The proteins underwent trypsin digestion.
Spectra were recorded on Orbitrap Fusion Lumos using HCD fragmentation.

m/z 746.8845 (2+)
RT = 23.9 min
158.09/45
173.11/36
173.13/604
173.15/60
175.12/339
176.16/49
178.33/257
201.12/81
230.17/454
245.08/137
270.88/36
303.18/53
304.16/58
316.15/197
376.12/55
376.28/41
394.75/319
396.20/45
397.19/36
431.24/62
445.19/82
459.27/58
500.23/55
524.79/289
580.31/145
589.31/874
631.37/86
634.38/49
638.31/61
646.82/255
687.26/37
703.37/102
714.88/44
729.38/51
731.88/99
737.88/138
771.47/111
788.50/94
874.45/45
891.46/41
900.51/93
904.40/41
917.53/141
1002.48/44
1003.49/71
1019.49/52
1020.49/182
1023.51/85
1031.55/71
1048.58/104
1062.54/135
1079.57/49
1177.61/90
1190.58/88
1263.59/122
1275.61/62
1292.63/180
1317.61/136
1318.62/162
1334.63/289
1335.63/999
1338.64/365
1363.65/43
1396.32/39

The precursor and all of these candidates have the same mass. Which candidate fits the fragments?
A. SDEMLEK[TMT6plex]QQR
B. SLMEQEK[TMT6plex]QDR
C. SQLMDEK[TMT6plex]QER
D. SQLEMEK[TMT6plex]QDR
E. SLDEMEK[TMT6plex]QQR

(E)

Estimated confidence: near certain, 99%
Peak annotations: 158.09: y1-NH3; 173.13: a2; 175.12: y1; 201.12: b2; 230.17: whole tag; 245.08: int. DE; 303.18: y2; 316.15: b3; 376.12: int. DEM; 431.24: y3; 445.19: b4; 459.27: y5(2+); 524.79: y6(2+); 580.31: y7-H2O(2+); 589.31: y7(2+); 638.31: y8-NH3(2+); 646.82: y8(2+); 687.26: b6-H2O; 703.37: y9(2+); 737.88: precursor-H2O(2+); 771.47: y4-NH3; 788.50: y4; 900.51: y5-NH3; 917.53: y5; 1031.55: y6-NH3; 1048.58: y6; 1062.54: b7; 1177.61: y7; 1190.58: b8; 1275.61: y8-NH3; 1292.63: y8